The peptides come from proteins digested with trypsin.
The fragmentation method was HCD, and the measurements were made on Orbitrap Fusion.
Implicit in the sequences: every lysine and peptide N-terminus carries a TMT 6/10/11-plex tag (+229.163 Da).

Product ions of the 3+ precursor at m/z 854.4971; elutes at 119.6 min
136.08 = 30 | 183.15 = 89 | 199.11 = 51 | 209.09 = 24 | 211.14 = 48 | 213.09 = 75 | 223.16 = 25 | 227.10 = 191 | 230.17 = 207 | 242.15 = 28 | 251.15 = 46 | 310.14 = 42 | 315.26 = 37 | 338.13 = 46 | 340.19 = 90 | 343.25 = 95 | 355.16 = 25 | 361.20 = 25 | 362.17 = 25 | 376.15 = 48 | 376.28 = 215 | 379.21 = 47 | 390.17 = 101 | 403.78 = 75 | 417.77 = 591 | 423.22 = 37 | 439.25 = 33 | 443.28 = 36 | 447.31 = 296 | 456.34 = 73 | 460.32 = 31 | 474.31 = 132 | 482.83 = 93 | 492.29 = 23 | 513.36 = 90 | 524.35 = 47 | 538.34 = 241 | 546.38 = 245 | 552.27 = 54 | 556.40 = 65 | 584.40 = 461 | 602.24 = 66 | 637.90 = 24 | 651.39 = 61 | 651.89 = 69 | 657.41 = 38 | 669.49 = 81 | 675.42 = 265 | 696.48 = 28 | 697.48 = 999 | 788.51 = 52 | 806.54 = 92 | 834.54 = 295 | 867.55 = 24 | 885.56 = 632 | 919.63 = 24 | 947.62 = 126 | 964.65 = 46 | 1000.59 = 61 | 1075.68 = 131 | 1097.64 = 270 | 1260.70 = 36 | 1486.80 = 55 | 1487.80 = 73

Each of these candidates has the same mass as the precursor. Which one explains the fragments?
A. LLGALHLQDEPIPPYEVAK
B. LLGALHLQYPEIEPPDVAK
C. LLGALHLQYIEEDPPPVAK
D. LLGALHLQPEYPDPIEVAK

Answer: D (LLGALHLQPEYPDPIEVAK). Matched ions (b and y): 16 for A, 16 for B, 15 for C and 23 for D.

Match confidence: near certain, 99%
Explained peaks:
- 136.08: Imm-Y
- 183.15: int. PI-CO
- 199.11: int. PE-CO
- 209.09: int. PE-H2O
- 211.14: int. PI
- 213.09: int. PD
- 223.16: int. LH-CO
- 227.10: int. PE
- 230.17: intact tag
- 242.15: int. LQ
- 251.15: int. LH
- 310.14: int. PDP
- 315.26: a1
- 340.19: int. PIE
- 343.25: b1
- 355.16: int. QPE
- 376.15: int. YPD
- 376.28: y1
- 379.21: int. HLQ
- 390.17: int. PEY
- 417.77: b6 2+
- 423.22: int. PDPI
- 439.25: int. PIEV
- 443.28: y6 2+
- 447.31: y2
- 456.34: b2
- 474.31: b7 2+
- 492.29: int. LHLQ
- 513.36: b3
- 538.34: b8 2+
- 546.38: y3
- 552.27: int. PDPIE
- 556.40: a4
- 584.40: b4
- 602.24: int. PEYPD
- 651.39: b10 2+
- 651.89: b10 2+ M+1
- 657.41: y4-H2O
- 669.49: a5
- 675.42: y4
- 697.48: b5
- 788.51: y5
- 806.54: a6
- 834.54: b6
- 867.55: y6-H2O
- 885.56: y6
- 919.63: a7
- 947.62: b7
- 1000.59: y7
- 1075.68: b8
- 1097.64: y8
- 1260.70: y9
- 1486.80: y11
- 1487.80: y11 M+1